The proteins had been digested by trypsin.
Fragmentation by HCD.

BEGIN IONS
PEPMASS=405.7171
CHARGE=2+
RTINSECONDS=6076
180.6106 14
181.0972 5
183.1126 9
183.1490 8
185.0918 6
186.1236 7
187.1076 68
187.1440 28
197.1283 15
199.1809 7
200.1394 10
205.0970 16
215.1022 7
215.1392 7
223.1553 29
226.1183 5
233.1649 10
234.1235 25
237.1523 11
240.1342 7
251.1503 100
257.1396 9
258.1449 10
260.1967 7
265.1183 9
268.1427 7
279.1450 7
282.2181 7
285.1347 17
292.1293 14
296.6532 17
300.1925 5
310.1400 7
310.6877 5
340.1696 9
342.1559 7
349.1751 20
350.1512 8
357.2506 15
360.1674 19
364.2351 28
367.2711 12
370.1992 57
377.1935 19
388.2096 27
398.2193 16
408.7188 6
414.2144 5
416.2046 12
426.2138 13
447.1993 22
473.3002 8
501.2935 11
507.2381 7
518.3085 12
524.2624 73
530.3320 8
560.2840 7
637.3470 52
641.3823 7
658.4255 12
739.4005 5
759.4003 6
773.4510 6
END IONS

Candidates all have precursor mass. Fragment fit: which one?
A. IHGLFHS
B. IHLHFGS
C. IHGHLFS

Answer B: IHLHFGS. Matched b and y ions by option: 3 for A, 7 for B and 3 for C.

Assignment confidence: 0.95
Fragment matches:
ion	m/z
y3	310.1400
y4	447.1993
y5	560.2840
y6^2	349.1751
b2	251.1503
b3	364.2351
b4	501.2935
y3-18	292.1293
y6-18^2	340.1696
a2	223.1553
a4	473.3002
int(HFG)	342.1559
int(HLH)	388.2096
int(LHF)	398.2193